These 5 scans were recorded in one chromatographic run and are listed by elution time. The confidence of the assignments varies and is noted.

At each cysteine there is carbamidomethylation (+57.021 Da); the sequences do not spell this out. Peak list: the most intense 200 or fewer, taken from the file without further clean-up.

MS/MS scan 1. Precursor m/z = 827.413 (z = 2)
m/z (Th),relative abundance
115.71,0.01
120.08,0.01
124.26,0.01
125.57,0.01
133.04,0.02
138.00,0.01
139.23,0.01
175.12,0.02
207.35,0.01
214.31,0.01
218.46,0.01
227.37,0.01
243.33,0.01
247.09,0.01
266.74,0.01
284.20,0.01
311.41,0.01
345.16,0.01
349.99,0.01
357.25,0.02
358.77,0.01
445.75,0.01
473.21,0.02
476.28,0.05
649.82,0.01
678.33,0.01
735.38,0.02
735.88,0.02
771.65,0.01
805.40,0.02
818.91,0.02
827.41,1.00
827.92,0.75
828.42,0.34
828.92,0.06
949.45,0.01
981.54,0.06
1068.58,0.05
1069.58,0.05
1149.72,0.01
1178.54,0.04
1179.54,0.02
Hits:
* STVNFRQETDTISR - 60%
Marked peaks: 175.12 is y1; 476.28 is y4; 949.45 is y8; 1178.54 is b10; 818.91 is prec-NH3++; 827.41 is prec++; 120.08 is imm(F); 827.92 is prec++ isotope; 828.42 is prec++ 2nd isotope; 828.92 is prec++ 3rd isotope; 1179.54 is b10 isotope
Further peaks fit a co-eluting peptide: ALCQLSPENRQPLK (2+), giving 345.16 is b3; 357.25 is y3; 473.21 is b4; 981.54 is y8; 1068.58 is y9

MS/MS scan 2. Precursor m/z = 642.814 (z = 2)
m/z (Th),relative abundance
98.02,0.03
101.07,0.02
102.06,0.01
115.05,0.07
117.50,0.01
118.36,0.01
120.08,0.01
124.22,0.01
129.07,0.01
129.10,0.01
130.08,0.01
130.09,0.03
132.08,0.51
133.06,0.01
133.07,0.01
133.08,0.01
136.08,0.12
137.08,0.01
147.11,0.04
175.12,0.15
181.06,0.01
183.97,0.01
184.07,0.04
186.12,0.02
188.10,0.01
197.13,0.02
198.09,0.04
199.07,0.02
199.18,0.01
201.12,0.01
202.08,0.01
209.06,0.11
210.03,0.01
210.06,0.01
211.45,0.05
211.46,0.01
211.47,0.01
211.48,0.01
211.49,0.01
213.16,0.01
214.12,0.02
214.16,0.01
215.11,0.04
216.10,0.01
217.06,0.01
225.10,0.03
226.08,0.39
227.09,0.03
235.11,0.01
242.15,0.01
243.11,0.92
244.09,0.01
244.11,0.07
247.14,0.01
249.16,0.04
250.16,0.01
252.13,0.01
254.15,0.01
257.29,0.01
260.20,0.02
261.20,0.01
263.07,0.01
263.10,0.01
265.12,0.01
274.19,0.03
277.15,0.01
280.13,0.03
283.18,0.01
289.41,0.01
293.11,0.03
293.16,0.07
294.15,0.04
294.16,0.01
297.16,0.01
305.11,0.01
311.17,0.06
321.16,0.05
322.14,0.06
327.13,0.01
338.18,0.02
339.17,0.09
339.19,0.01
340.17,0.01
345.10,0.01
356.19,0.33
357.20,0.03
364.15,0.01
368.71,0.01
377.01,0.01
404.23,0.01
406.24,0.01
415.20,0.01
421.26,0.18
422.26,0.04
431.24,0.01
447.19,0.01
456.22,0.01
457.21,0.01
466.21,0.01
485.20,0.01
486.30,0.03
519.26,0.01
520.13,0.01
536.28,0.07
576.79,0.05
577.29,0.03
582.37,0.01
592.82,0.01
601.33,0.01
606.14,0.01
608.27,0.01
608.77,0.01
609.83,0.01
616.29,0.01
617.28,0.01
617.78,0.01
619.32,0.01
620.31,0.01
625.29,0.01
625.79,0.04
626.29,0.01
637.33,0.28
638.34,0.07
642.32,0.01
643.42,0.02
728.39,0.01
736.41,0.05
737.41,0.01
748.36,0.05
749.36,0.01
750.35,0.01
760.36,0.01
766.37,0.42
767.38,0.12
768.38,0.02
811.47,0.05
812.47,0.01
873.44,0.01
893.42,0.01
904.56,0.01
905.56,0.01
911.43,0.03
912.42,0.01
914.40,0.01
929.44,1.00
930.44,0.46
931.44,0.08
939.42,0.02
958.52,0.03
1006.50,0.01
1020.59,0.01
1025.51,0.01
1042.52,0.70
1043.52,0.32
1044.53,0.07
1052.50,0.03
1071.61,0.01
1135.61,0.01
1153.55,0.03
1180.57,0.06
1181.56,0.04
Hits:
* NQLYETDFVR - 99%
PTMs: none; Molecular formula: C57H85N15O19; Monoisotopic mass: 1283.6146 Da
Marked peaks: 175.12 is y1; 274.19 is y2; 421.26 is y3; 536.28 is y4; 637.33 is y5; 766.37 is y6; 929.44 is y7; 1042.52 is y8; 243.11 is b2; 356.19 is b3; 519.26 is b4; 404.23 is y3-NH3; 619.32 is y5-H2O; 620.31 is y5-NH3; 748.36 is y6-H2O; 911.43 is y7-H2O; 456.22 is y7-H2O++; 1153.55 is y9-NH3; 576.79 is y9-H2O++; 225.10 is b2-H2O; 226.08 is b2-NH3; 338.18 is b3-H2O; 339.17 is b3-NH3; 215.11 is a2; 214.16 is internal QL-CO; 235.11 is internal DF-CO; 242.15 is internal QL; 247.14 is internal FV; 249.16 is internal LY-CO; 263.10 is internal DF; 265.12 is internal YE-CO; 277.15 is internal LY; 293.11 is internal YE; 364.15 is internal TDF; 101.07 is imm(Q); 102.06 is imm(E); 120.08 is imm(F); 136.08 is imm(Y); 137.08 is imm(Y) isotope; 227.09 is b2-NH3 isotope; 244.11 is b2 isotope; 250.16 is internal LY-CO isotope; 339.19 is b3-H2O isotope; 340.17 is b3-NH3 isotope; 357.20 is b3 isotope; 422.26 is y3 isotope; 577.29 is y9-H2O++ isotope; 638.34 is y5 isotope; 749.36 is y6-H2O isotope; 767.38 is y6 isotope; 768.38 is y6 2nd isotope; 930.44 is y7 isotope; 931.44 is y7 2nd isotope; 1043.52 is y8 isotope; 1044.53 is y8 2nd isotope

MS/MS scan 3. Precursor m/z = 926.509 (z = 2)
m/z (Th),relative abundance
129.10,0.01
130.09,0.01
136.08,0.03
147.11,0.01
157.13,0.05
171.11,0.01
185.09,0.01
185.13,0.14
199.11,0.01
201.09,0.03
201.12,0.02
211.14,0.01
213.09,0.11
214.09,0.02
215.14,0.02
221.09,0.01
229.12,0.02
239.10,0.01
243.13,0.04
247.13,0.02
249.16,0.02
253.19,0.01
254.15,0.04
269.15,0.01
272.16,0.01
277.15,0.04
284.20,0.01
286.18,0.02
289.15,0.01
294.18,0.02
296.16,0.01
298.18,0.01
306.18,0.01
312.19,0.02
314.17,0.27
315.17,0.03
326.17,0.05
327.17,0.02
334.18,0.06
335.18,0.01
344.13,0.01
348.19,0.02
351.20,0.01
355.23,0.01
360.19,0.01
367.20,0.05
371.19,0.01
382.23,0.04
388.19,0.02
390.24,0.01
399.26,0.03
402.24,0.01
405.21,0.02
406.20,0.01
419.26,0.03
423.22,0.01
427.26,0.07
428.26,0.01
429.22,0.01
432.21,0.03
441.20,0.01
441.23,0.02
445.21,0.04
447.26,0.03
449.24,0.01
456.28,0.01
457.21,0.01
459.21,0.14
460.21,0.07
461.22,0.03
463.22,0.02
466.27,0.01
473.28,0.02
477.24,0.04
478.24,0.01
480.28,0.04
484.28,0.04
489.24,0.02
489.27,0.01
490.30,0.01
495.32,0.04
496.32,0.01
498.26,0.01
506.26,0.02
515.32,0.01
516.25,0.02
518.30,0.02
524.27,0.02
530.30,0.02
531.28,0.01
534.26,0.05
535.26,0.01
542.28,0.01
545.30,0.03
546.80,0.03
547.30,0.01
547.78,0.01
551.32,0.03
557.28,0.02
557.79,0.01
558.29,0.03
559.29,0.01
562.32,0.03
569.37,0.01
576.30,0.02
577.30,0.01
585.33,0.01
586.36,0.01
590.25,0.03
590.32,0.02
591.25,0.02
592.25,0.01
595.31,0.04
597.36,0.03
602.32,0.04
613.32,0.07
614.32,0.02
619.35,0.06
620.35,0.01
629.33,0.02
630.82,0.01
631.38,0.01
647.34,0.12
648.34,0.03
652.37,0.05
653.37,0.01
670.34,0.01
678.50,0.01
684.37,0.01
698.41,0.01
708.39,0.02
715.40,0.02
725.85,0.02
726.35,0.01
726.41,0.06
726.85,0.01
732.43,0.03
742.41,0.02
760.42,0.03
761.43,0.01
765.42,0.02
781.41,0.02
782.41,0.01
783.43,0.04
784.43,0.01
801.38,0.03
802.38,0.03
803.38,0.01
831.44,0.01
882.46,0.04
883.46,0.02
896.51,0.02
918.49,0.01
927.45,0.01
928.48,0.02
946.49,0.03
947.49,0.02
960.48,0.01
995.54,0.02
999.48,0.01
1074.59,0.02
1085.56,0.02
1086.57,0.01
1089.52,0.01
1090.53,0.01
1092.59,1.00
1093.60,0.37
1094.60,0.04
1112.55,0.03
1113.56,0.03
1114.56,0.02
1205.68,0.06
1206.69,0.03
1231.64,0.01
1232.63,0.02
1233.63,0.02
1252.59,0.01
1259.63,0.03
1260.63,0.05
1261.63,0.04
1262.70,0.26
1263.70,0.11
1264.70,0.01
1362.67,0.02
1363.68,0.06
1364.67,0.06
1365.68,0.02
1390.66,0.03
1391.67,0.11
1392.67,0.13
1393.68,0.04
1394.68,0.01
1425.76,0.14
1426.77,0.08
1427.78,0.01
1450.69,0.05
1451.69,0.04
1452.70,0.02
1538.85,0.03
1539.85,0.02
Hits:
* LAELYGIPLTETAIGYK - 99%
PTMs: none; Molecular formula: C87H138N18O26; Monoisotopic mass: 1851.0030 Da
Marked peaks: 147.11 is y1; 367.20 is y3; 480.28 is y4; 551.32 is y5; 652.37 is y6; 781.41 is y7; 882.46 is y8; 995.54 is y9; 1092.59 is y10; 546.80 is y10++; 1205.68 is y11; 1262.70 is y12; 1425.76 is y13; 1538.85 is y14; 185.13 is b2; 314.17 is b3; 427.26 is b4; 590.32 is b5; 647.34 is b6; 760.42 is b7; 129.10 is y1-H2O; 130.09 is y1-NH3; 489.27 is y9-H2O++; 1074.59 is y10-H2O; 296.16 is b3-H2O; 629.33 is b6-H2O; 742.41 is b7-H2O; 157.13 is a2; 286.18 is a3; 399.26 is a4; 562.32 is a5; 619.35 is a6; 732.43 is a7; 201.09 is internal AE; 211.14 is internal IP; 215.14 is internal LT; 221.09 is internal YG; 243.13 is internal EL; 249.16 is internal LY-CO; 277.15 is internal LY; 294.18 is internal PLT-H2O; 312.19 is internal PLT; 334.18 is internal LYG; 388.19 is internal ELY-H2O; 405.21 is internal AIGY; 406.20 is internal ELY; 441.23 is internal PLTE; 447.26 is internal LYGI; 463.22 is internal ELYG; 477.24 is internal AELY; 542.28 is internal PLTET; 613.32 is internal PLTETA; 136.08 is imm(Y); 315.17 is b3 isotope; 335.18 is internal LYG isotope; 428.26 is b4 isotope; 478.24 is internal AELY isotope; 547.30 is y10++ isotope; 614.32 is internal PLTETA isotope; 620.35 is a6 isotope; 648.34 is b6 isotope; 653.37 is y6 isotope; 761.43 is b7 isotope; 883.46 is y8 isotope; 1093.60 is y10 isotope; 1094.60 is y10 2nd isotope; 1206.69 is y11 isotope; 1263.70 is y12 isotope; 1264.70 is y12 2nd isotope; 1426.77 is y13 isotope; 1427.78 is y13 2nd isotope; 1539.85 is y14 isotope
Further peaks fit a co-eluting peptide: GIDRETEPTLFMPDLD (2+), giving 171.11 is b2; 247.13 is y2; 459.21 is y4; 590.25 is y5; 801.38 is b7; 999.48 is b9; 1112.55 is b10; 1259.63 is b11; 1390.66 is b12

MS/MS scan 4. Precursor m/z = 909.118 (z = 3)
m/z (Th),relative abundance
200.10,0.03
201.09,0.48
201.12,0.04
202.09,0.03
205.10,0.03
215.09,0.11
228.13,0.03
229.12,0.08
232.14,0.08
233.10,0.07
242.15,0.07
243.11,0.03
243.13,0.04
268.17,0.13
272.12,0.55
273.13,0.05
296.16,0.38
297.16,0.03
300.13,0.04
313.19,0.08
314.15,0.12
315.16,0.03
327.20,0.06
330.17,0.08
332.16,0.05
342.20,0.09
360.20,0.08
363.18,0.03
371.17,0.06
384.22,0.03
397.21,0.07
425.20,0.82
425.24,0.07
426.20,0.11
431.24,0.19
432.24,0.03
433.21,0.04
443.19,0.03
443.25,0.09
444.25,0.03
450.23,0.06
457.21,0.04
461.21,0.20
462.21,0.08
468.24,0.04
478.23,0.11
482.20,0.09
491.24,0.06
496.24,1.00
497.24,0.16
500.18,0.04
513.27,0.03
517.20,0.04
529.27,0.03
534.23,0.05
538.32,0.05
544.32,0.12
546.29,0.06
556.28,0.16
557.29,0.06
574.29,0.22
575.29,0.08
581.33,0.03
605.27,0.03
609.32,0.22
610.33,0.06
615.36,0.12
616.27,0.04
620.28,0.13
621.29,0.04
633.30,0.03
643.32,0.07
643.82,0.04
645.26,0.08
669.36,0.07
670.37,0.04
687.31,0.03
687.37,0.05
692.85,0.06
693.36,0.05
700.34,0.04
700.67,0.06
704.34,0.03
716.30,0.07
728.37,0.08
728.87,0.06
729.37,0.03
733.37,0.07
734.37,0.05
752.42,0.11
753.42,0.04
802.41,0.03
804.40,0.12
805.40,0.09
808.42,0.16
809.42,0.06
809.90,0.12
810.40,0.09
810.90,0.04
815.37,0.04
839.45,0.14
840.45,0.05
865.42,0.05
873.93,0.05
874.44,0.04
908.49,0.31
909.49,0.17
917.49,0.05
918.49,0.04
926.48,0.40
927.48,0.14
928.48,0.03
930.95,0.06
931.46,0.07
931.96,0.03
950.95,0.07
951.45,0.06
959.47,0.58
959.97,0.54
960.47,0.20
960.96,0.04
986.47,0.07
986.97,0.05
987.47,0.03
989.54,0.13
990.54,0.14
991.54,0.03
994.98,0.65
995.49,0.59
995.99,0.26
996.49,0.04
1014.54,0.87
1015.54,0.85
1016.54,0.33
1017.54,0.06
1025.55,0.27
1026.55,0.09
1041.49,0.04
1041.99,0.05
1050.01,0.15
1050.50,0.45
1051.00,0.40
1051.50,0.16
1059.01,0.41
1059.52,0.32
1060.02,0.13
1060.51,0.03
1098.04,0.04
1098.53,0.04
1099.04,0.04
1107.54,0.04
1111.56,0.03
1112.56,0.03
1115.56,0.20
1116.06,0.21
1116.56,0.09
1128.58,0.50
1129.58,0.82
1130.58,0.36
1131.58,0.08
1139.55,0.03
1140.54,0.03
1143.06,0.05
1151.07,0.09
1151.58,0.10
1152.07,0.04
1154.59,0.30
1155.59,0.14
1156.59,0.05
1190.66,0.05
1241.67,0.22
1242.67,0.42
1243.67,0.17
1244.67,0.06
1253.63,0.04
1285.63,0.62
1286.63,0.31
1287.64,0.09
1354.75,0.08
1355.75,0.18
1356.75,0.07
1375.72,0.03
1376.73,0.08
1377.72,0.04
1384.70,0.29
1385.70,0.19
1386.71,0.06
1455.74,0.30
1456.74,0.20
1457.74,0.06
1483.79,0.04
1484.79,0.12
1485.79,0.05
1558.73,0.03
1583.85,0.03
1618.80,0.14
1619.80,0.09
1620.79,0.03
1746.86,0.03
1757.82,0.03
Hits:
* [Gln->pyro-Glu]-QLAEALQAGNQYAVMEVSSHALAQGR - 99%
PTMs: cyclisation to pyroglutamate on the N-terminus; Molecular formula: C116H185N35O39S; Monoisotopic mass: 2724.3290 Da
Marked peaks: 232.14 is y2; 360.20 is y3; 431.24 is y4; 544.32 is y5; 615.36 is y6; 752.42 is y7; 839.45 is y8; 926.48 is y9; 1025.55 is y10; 1154.59 is y11; 1285.63 is y12; 643.32 is y12++; 1384.70 is y13; 692.85 is y13++; 1455.74 is y14; 728.37 is y14++; 1618.80 is y15; 809.90 is y15++; 1746.86 is y16; 873.93 is y16++; 930.95 is y17++; 959.47 is y18++; 994.98 is y19++; 1059.01 is y20++; 1115.56 is y21++; 1151.07 is y22++; 296.16 is b3; 425.20 is b4; 496.24 is b5; 609.32 is b6; 808.42 is b8; 1107.54 is b11; 865.42 is y16-NH3++; 950.95 is y18-NH3++; 986.47 is y19-NH3++; 1050.01 is y20-H2O++; 1050.50 is y20-NH3++; 478.23 is b5-H2O; 1139.55 is b22-NH3++; 268.17 is a3; 397.21 is a4; 468.24 is a5; 581.33 is a6; 200.10 is internal QA; 201.09 is internal AE; 201.12 is internal EV-CO; 229.12 is internal EV; 242.15 is internal LQ; 243.11 is internal NQ; 272.12 is internal AEA; 300.13 is internal GNQ; 313.19 is internal ALQ; 371.17 is internal QAGN; 384.22 is internal ALQA; 202.09 is internal AE isotope; 273.13 is internal AEA isotope; 297.16 is b3 isotope; 426.20 is b4 isotope; 432.24 is y4 isotope; 497.24 is b5 isotope; 610.33 is b6 isotope; 643.82 is y12++ isotope; 693.36 is y13++ isotope; 728.87 is y14++ isotope; 729.37 is y14++ 2nd isotope; 753.42 is y7 isotope; 809.42 is b8 isotope; 810.40 is y15++ isotope; 810.90 is y15++ 2nd isotope; 840.45 is y8 isotope; 874.44 is y16++ isotope; 927.48 is y9 isotope; 928.48 is y9 2nd isotope; 931.46 is y17++ isotope; 931.96 is y17++ 2nd isotope; 951.45 is y18-NH3++ isotope; 959.97 is y18++ isotope; 960.47 is y18++ 2nd isotope; 960.96 is y18++ 3rd isotope; 986.97 is y19-NH3++ isotope; 987.47 is y19-NH3++ 2nd isotope; 995.49 is y19++ isotope; 995.99 is y19++ 2nd isotope; 996.49 is y19++ 3rd isotope; 1026.55 is y10 isotope; 1051.00 is y20-NH3++ isotope; 1051.50 is y20-NH3++ 2nd isotope; 1059.52 is y20++ isotope; 1060.02 is y20++ 2nd isotope; 1060.51 is y20++ 3rd isotope; 1116.06 is y21++ isotope; 1116.56 is y21++ 2nd isotope; 1151.58 is y22++ isotope; 1152.07 is y22++ 2nd isotope; 1155.59 is y11 isotope; 1156.59 is y11 2nd isotope; 1286.63 is y12 isotope; 1287.64 is y12 2nd isotope; 1385.70 is y13 isotope; 1386.71 is y13 2nd isotope; 1456.74 is y14 isotope; 1457.74 is y14 2nd isotope; 1619.80 is y15 isotope; 1620.79 is y15 2nd isotope
Further peaks fit a co-eluting peptide: MTVELINPIAIEQGMR (2+), giving 233.10 is b2; 332.16 is b3; 363.18 is y3; 461.21 is b4; 491.24 is y4; 574.29 is b5; 620.28 is y5; 687.37 is b6; 733.37 is y6; 804.40 is y7; 917.49 is y8; 1014.54 is y9; 1128.58 is y10; 1241.67 is y11; 1354.75 is y12; 1483.79 is y13

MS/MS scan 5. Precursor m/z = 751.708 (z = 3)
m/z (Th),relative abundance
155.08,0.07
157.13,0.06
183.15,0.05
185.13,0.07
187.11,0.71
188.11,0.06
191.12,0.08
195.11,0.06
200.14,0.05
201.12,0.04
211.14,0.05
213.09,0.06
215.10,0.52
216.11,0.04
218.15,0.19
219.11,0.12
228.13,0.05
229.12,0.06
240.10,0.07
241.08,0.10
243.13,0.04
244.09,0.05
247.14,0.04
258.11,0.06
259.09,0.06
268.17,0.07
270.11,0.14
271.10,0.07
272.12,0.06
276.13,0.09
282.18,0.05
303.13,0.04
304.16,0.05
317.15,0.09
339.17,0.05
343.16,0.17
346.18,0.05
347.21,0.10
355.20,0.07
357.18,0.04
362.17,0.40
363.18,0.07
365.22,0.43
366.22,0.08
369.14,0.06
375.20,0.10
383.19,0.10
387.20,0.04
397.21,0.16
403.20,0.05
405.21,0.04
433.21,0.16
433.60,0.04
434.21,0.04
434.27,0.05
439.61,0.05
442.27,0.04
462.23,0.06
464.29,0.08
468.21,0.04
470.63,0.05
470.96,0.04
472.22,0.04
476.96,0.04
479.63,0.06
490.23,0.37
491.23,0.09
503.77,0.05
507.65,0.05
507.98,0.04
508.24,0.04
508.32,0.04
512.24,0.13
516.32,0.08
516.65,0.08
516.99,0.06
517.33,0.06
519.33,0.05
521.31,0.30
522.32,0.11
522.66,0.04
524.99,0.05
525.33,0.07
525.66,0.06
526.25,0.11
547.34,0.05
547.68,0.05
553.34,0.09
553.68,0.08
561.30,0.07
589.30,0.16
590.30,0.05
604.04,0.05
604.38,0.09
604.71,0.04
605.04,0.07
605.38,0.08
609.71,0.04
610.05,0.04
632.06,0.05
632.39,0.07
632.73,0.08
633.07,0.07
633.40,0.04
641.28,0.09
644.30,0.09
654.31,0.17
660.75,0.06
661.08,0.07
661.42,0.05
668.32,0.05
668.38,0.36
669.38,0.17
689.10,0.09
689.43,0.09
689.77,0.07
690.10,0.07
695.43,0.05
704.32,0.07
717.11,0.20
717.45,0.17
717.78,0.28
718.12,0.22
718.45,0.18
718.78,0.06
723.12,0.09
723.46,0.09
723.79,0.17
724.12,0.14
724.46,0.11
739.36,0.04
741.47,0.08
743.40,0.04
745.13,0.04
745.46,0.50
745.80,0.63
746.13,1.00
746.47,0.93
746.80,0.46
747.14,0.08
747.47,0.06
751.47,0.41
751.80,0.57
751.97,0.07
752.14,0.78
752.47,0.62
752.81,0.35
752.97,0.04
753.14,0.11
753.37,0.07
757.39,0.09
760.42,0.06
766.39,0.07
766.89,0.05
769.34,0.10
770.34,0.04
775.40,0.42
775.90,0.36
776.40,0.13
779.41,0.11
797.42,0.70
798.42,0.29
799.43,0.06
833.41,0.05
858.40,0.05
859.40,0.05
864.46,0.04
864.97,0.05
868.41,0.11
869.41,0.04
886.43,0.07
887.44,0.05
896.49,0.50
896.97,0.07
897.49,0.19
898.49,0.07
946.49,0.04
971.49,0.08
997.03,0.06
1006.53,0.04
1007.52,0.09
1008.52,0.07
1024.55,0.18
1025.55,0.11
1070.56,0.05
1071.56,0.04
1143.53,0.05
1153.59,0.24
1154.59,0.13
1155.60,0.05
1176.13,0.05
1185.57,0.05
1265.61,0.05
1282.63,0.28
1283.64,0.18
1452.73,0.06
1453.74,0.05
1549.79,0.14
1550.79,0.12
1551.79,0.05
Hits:
* DVFAGVDPGLEEQVEFGVFAK - 99%
PTMs: none; Molecular formula: C104H153N23O33; Monoisotopic mass: 2252.1001 Da
Marked peaks: 218.15 is y2; 365.22 is y3; 464.29 is y4; 521.31 is y5; 668.38 is y6; 797.42 is y7; 896.49 is y8; 1024.55 is y9; 1153.59 is y10; 1282.63 is y11; 1452.73 is y13; 1549.79 is y14; 775.40 is y14++; 215.10 is b2; 362.17 is b3; 433.21 is b4; 490.23 is b5; 589.30 is b6; 704.32 is b7; 858.40 is b9; 971.49 is b10; 200.14 is y2-H2O; 201.12 is y2-NH3; 347.21 is y3-H2O; 779.41 is y7-H2O; 1006.53 is y9-H2O; 1007.52 is y9-NH3; 503.77 is y9-H2O++; 1265.61 is y11-NH3; 766.39 is y14-H2O++; 472.22 is b5-H2O; 187.11 is a2; 405.21 is a4; 462.23 is a5; 561.30 is a6; 155.08 is internal PG; 191.12 is internal FA-CO; 213.09 is internal DP; 219.11 is internal FA; 228.13 is internal QV; 229.12 is internal VE; 240.10 is internal EQ-H2O; 241.08 is internal EE-H2O; 243.13 is internal LE; 247.14 is internal VF; 258.11 is internal EQ; 259.09 is internal EE; 268.17 is internal PGL; 270.11 is internal DPG; 272.12 is internal GVD; 276.13 is internal FAG; 304.16 is internal FGV; 339.17 is internal EQV-H2O; 343.16 is internal AGVD; 357.18 is internal EQV; 375.20 is internal VFAG; 383.19 is internal DPGL; 397.21 is internal PGLE; 526.25 is internal PGLEE; 654.31 is internal PGLEEQ; 188.11 is a2 isotope; 216.11 is b2 isotope; 363.18 is b3 isotope; 366.22 is y3 isotope; 434.21 is b4 isotope; 491.23 is b5 isotope; 522.32 is y5 isotope; 590.30 is b6 isotope; 669.38 is y6 isotope; 766.89 is y14-H2O++ isotope; 775.90 is y14++ isotope; 776.40 is y14++ 2nd isotope; 798.42 is y7 isotope; 799.43 is y7 2nd isotope; 859.40 is b9 isotope; 897.49 is y8 isotope; 898.49 is y8 2nd isotope; 1008.52 is y9-NH3 isotope; 1025.55 is y9 isotope; 1154.59 is y10 isotope; 1155.60 is y10 2nd isotope; 1283.64 is y11 isotope; 1453.74 is y13 isotope; 1550.79 is y14 isotope; 1551.79 is y14 2nd isotope

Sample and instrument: Origin (species): Synechocystis sp. PCC 6803 substr. GT-I. Sample details: strain: PCC 6803 substrain GT-I; material: cells; medium: BG-11; setting: turbidostat photobioreactor, artificial day-night light regime, 7% CO2. Digestion enzyme: trypsin. The mass spectrometer used was Q Exactive HF, with HCD as the fragmentation method.